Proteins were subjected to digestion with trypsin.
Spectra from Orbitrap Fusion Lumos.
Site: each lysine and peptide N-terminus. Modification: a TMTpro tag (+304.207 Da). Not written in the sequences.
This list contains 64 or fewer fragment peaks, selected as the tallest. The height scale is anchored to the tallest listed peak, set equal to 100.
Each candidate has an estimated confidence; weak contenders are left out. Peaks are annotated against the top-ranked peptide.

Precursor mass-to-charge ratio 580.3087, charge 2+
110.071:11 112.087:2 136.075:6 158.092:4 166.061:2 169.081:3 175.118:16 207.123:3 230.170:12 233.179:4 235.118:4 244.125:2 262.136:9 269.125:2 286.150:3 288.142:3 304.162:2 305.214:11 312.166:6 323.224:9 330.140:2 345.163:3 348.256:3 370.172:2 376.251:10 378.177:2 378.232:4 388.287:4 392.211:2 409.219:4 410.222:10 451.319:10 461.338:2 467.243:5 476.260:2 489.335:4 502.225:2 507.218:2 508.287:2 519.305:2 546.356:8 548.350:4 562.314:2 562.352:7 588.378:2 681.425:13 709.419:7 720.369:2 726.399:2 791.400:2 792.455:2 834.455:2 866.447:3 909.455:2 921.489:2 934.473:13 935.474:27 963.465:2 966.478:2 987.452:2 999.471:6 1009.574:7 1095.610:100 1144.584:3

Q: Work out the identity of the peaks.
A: immonium R-NH3 = 112.087, immonium Y = 136.075, y1-NH3 = 158.092, y1 = 175.118, y2-H2O = 286.150, y2 = 304.162, cleaved tag = 305.214, a1 = 348.256, b1 = 376.251, a2 = 461.338, b2 = 489.335, b3 = 546.356, a4 = 681.425, b4 = 709.419, y6-CH4SO = 720.369, b5-CH4SO = 792.455

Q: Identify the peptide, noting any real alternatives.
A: {"ALGYM(ox)ER": 0.99}

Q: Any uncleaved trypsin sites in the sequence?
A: Zero missed sites.

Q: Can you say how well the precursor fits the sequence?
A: +0.1 ppm, based on a calculated m/z of 580.3087.